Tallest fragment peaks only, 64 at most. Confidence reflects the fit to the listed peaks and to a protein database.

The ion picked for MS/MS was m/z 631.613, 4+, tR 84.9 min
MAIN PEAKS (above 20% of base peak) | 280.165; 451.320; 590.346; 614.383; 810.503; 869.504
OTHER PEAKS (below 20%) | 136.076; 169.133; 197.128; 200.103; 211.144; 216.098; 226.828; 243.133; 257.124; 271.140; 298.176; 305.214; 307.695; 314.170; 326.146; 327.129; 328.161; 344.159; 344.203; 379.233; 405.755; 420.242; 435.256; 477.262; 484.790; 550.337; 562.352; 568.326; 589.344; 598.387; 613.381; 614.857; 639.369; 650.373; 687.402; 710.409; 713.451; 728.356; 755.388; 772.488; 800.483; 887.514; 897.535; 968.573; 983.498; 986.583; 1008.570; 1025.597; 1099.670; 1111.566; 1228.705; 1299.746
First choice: [TMTpro]-DGIPLSVIEAAQQSPVYK[TMTpro] (confidence 99%)
Calculated mass: 2522.4241 Da
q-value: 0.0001
Precursor neutral mass: 2522.423 Da
What each peak is: 136.08 = Imm-Y | 169.13 = internal-PV-CO | 197.13 = internal-PV | 200.10 = internal-AQ | 211.14 = internal-IP | 216.10 = internal-QS | 243.13 = internal-IE | 257.12 = internal-QQ | 271.14 = internal-AAQ | 280.17 = internal-PLS-H2O | 298.18 = internal-PLS | 305.21 = tag ion | 307.70 = y2++ | 314.17 = internal-IEA | 326.15 = internal-QQS-H2O | 328.16 = internal-AQQ | 344.16 = internal-QQS | 405.76 = y4++ | 420.24 = b1 | 451.32 = y1 | 477.26 = b2 | 562.35 = a3 | 568.33 = y7-H2O++ | 590.35 = b3 | 614.38 = y2 | 639.37 = internal-PLSVIE | 687.40 = b4 | 713.45 = y3 | 772.49 = a5 | 800.48 = b5 | 810.50 = y4 | 869.50 = b6-H2O | 887.51 = b6 | 897.54 = y5 | 968.57 = b7-H2O | 986.58 = b7 | 1008.57 = y6-NH3 | 1025.60 = y6 | 1099.67 = b8 | 1228.71 = b9 | 1299.75 = b10

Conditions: Protease: trypsin. Instrument of acquisition: Orbitrap Fusion Lumos.